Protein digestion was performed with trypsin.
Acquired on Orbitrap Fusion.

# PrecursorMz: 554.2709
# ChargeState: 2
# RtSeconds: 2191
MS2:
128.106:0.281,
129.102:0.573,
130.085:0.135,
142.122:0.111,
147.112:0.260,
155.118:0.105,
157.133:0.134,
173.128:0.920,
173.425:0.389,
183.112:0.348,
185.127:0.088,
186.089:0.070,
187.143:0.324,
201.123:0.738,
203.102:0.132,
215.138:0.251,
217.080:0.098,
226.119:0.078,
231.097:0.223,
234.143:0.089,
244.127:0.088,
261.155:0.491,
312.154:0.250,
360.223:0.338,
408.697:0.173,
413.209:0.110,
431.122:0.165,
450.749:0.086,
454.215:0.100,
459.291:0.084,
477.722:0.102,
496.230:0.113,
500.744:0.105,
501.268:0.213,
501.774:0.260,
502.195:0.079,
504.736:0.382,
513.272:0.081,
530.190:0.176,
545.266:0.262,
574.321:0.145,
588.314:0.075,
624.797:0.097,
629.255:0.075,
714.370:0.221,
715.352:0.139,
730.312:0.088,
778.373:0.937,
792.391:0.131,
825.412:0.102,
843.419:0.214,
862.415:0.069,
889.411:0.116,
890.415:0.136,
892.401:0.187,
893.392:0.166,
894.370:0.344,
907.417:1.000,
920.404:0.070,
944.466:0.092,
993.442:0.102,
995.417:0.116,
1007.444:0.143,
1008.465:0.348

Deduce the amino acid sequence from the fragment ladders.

The precursor appears at m/z 554.2709 with charge 2+; its neutral mass is 1106.527 Da.

Series: y; read from: C-terminus; start: water plus a proton (19.018):
y1 147.112: +128.094 = K
y2 261.155: +114.043 = N
y3 360.223: +99.068 = V
y4 459.291: +99.068 = V
y5 574.321: +115.030 = D
y7 778.373: +204.052 = a gap that could be C + T, or G + M(+15.99)
y8 907.417: +129.044 = E
y9 1008.465: +101.048 = T
Taking the last y ion from MH+ leaves 99.07 = V

Combined: VTE(204.052 Da)DVVNK. These steps give only the mass of each gap.

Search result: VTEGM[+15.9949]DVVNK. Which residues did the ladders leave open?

204.052 = GM[+15.9949] (calculated 204.057)
Whole peptide: calculated 1106.528 Da, measured 1106.527.

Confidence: 0.99
Interpreted peaks:
129.102,y1-H2O
130.085,y1-NH3
147.112,y1
173.128,a2
183.112,b2-H2O
201.123,b2
203.102,int TE-CO
231.097,int TE
244.127,y2-NH3
261.155,y2
312.154,b3-H2O
360.223,y3
454.215,y8++
459.291,y4
504.736,y9++
545.266,parent-H2O++
574.321,y5
730.312,b7-H2O
778.373,y7
843.419,y8-CH4SO
889.411,y8-H2O
907.417,y8
944.466,y9-CH4SO
1008.465,y9